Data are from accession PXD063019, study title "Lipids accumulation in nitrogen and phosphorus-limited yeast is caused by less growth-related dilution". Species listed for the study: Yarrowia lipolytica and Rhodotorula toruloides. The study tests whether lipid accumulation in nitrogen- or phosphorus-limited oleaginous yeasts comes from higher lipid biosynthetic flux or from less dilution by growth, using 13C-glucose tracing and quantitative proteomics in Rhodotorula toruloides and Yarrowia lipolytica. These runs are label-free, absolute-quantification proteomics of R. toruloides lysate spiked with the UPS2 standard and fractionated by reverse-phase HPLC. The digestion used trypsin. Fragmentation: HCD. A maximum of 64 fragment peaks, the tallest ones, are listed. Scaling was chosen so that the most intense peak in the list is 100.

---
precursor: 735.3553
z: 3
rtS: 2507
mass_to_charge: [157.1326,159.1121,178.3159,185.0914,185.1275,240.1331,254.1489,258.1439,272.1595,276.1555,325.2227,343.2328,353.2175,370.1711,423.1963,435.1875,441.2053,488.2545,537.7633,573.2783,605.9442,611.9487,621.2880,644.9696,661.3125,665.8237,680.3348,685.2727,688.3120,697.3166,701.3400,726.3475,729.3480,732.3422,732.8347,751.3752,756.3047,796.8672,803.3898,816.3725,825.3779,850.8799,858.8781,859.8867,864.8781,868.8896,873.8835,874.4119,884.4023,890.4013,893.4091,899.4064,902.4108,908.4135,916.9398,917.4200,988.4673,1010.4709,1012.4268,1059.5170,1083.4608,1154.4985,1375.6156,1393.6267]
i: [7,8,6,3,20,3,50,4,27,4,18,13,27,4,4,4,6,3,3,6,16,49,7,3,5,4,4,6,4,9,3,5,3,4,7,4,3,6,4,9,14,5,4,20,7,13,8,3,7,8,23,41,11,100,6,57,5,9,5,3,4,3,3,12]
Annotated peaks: none made
Candidate peptides: no peptide assigned